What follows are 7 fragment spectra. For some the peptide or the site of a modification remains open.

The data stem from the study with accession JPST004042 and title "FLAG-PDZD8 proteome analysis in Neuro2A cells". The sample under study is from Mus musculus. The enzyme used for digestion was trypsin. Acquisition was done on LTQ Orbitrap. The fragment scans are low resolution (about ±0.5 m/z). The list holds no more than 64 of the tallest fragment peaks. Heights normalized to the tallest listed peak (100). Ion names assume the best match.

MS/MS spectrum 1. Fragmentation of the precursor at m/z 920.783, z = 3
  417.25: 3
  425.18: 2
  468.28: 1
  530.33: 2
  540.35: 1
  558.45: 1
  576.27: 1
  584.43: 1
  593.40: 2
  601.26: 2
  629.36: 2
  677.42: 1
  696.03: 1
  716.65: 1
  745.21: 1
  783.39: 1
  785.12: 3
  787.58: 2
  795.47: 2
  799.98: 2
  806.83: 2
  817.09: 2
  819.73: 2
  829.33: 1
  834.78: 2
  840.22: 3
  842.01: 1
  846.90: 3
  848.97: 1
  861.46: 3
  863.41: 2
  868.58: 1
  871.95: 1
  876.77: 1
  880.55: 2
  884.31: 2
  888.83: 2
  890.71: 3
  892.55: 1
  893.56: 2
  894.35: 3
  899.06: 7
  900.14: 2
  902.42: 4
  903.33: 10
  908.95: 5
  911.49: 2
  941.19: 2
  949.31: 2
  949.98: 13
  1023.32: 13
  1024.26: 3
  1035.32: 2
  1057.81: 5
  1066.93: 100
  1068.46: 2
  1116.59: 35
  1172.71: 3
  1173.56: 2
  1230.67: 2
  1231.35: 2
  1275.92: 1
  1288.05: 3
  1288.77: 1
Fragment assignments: 840.22 -> y7, 785.12 -> y14²⁺, 899.06 -> y16²⁺, 949.98 -> y17²⁺, 1023.32 -> y18²⁺, 1066.93 -> y19²⁺, 1172.71 -> y21²⁺, 417.25 -> b4, 861.46 -> b16²⁺, 894.35 -> y8-NH3, 601.26 -> a6
Shortlist:
  ADDDLVSFTEVTDTLVKAPC(cam)E(me)GHVK	0.35
  something unlisted	0.65

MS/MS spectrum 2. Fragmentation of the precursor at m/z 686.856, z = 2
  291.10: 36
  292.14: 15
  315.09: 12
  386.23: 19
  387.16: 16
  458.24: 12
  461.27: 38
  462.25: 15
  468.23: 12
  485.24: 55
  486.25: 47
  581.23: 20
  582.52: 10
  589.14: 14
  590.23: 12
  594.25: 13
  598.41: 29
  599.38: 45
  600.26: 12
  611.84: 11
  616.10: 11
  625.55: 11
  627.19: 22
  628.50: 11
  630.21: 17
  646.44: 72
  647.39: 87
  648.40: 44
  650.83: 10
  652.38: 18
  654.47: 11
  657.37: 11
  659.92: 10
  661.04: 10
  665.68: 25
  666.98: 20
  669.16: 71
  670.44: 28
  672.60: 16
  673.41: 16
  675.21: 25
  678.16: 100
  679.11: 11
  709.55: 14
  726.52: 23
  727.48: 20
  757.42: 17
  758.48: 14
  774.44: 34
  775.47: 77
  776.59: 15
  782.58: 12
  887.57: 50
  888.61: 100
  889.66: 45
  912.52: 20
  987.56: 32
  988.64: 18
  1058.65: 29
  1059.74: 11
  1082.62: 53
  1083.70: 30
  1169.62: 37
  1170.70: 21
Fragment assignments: 291.10 -> y3, 461.27 -> y5, 647.39 -> y7, 775.47 -> y8, 888.61 -> y9, 987.56 -> y10, 1058.65 -> y11, 315.09 -> b3, 386.23 -> b4, 485.24 -> b5, 598.41 -> b6, 726.52 -> b7, 912.52 -> b9, 1082.62 -> b11, 1169.62 -> b12, 757.42 -> y8-H2O, 468.23 -> b5-NH3, 678.16 -> precursor-H2O²⁺, 462.25 -> y5 13C, 648.40 -> y7 13C, 776.59 -> y8 13C, 889.66 -> y9 13C, 988.64 -> y10 13C, 1059.74 -> y11 13C, 1083.70 -> b11 13C
Shortlist:
  NAEAVLQGQ(deam)GLSGK	0.50
  NAEAVLQ(deam)GQGLSGK	0.50
Localization is not certain.
Taxon: Mus musculus

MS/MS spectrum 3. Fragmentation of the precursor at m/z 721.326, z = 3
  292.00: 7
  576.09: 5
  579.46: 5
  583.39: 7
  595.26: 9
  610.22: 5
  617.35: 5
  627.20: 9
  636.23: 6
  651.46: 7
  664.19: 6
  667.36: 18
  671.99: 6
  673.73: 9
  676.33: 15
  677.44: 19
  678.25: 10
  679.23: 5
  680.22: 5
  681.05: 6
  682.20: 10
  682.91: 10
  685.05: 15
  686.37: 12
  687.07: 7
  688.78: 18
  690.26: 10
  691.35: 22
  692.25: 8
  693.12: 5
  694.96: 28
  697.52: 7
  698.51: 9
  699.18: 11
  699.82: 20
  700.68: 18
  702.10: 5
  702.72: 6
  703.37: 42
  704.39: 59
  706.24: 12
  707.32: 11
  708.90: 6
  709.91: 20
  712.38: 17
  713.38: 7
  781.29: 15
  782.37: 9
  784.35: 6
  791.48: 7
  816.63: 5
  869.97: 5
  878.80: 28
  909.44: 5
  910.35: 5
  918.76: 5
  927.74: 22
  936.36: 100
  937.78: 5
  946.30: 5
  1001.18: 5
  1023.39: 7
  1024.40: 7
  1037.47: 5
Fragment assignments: 595.26 -> y4, 781.29 -> y6, 909.44 -> y7, 1023.39 -> y8, 677.44 -> y11²⁺, 878.80 -> y14²⁺, 936.36 -> y15²⁺, 667.36 -> y16³⁺, 680.22 -> b5, 910.35 -> b7, 691.35 -> b11²⁺, 784.35 -> b13²⁺, 706.24 -> y5-H2O, 627.20 -> b10²⁺ or y10²⁺, 782.37 -> y6 13C
Shortlist:
  YKDC(pam)VETTKNQGEYC(cam)PR	0.75
  something unlisted	0.25

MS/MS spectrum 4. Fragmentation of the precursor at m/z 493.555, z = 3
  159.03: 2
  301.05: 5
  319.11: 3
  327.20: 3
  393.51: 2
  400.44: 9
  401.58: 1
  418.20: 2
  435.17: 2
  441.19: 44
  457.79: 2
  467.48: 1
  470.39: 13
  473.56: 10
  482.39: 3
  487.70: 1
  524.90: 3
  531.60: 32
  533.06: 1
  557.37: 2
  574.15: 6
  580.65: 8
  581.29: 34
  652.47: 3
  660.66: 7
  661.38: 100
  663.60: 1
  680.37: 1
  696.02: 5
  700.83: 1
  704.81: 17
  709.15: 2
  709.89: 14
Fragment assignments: 400.44 -> y6²⁺, 457.79 -> y7²⁺, 531.60 -> y8²⁺, 580.65 -> y9²⁺, 660.66 -> y10²⁺, 441.19 -> y10³⁺, 159.03 -> b2, 319.11 -> b3, 301.05 -> b3-H2O
Shortlist:
  ASC(cam)VFDIEAC(pam)HR	0.70
  something unlisted	0.30

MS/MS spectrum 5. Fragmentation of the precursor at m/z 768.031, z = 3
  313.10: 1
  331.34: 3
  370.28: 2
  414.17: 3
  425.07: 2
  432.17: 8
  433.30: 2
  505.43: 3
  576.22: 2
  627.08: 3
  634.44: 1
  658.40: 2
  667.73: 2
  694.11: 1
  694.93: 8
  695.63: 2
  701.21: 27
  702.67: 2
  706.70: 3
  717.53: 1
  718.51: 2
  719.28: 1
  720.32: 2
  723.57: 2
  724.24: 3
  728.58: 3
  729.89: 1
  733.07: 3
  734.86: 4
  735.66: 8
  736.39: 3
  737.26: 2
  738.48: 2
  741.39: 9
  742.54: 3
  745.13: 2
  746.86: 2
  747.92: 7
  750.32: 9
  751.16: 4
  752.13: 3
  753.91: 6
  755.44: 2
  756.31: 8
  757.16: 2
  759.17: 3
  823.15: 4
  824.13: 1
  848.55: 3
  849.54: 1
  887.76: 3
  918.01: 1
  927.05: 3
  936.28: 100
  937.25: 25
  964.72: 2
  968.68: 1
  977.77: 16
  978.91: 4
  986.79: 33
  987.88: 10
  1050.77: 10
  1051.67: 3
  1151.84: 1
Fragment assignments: 505.43 -> y4, 735.66 -> y6, 848.55 -> y7, 977.77 -> y8, 627.08 -> y10²⁺, 823.15 -> y14²⁺, 936.28 -> y16²⁺, 986.79 -> y17²⁺, 331.34 -> b3, 694.93 -> y18-H2O³⁺, 1050.77 -> b10 or y18²⁺, 849.54 -> y7 13C, 978.91 -> y8 13C
Shortlist:
  TTKTPEDGGYTC(pam)EITEKTTR	0.70
  something unlisted	0.30

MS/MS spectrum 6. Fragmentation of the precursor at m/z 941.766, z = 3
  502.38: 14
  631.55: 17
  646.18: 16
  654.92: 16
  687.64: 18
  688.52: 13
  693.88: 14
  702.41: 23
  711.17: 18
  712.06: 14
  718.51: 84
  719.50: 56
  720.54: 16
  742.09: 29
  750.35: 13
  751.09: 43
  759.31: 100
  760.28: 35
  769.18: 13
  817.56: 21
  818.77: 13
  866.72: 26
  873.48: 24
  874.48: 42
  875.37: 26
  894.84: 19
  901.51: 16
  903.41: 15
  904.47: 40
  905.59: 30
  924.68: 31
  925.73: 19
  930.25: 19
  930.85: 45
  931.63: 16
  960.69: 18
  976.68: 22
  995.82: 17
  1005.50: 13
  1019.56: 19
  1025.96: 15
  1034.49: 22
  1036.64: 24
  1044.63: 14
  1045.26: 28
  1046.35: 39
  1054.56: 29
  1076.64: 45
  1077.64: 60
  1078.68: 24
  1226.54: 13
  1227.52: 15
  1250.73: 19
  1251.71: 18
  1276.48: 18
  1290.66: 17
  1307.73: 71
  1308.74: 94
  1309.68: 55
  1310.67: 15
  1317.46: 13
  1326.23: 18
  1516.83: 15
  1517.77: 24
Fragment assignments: 502.38 -> y4, 631.55 -> y5, 718.51 -> y6, 817.56 -> y7, 904.47 -> y8, 1019.56 -> y9, 1076.64 -> y10, 1250.73 -> y11, 1307.73 -> y12, 711.17 -> y13²⁺, 873.48 -> b8, 1516.83 -> b14, 759.31 -> b14²⁺, 874.48 -> b16²⁺, 960.69 -> b18²⁺, 1290.66 -> y12-NH3, 1517.77 -> y14-NH3, 1251.71 -> y11 13C
Shortlist:
  SYVTHVADSTNNNLGC(pam)GDSVSEEVVR	0.90
Mods: propionamide on C16
Bond coverage: 11 of 25
Taxon: Mus musculus
Stretches of unproven order: S1-D8, S9-N13, E23-R26

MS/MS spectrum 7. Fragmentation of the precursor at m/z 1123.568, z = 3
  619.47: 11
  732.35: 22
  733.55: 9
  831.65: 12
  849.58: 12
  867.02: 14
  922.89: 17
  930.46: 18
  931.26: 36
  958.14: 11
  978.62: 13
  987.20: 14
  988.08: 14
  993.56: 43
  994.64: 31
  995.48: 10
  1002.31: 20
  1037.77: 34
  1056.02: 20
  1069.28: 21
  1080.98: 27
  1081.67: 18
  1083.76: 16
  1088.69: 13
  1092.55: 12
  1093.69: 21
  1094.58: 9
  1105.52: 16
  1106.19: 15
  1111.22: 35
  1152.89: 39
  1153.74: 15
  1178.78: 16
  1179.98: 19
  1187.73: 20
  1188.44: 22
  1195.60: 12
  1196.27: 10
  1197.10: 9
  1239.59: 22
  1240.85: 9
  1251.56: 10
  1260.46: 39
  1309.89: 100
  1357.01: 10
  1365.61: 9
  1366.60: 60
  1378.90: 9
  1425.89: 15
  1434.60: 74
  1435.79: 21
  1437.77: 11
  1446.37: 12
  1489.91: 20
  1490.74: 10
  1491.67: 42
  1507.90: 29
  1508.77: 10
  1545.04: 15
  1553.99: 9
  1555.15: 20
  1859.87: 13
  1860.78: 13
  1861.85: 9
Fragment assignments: 993.56 -> y9, 1092.55 -> y10, 1239.59 -> y11, 1859.87 -> y16, 930.46 -> y16²⁺, 1037.77 -> y18²⁺, 1080.98 -> y19²⁺, 1365.61 -> y24²⁺, 1434.60 -> y25²⁺, 849.58 -> b7, 978.62 -> b8, 1507.90 -> b13, 867.02 -> b15²⁺, 1187.73 -> b20²⁺, 1553.99 -> b27²⁺, 619.47 -> b5-H2O, 1545.04 -> b27-H2O²⁺, 987.20 -> y17²⁺ or b17-H2O²⁺, 1178.78 -> b20-H2O²⁺ or a10, 994.64 -> y9 13C, 1508.77 -> b13 13C, 1860.78 -> y16 13C
Shortlist:
  EKELHLVEEVSTLPKEEHFVGQMSLSENK picked at isotope +2	0.98
Mods: none
Bond coverage: 12 of 28
Taxon: Mus musculus
Stretches of unproven order: E1-L4, L6-V7, E9-V10, T12-L13, P14-K15, E16-H18, G21-E27, N28-K29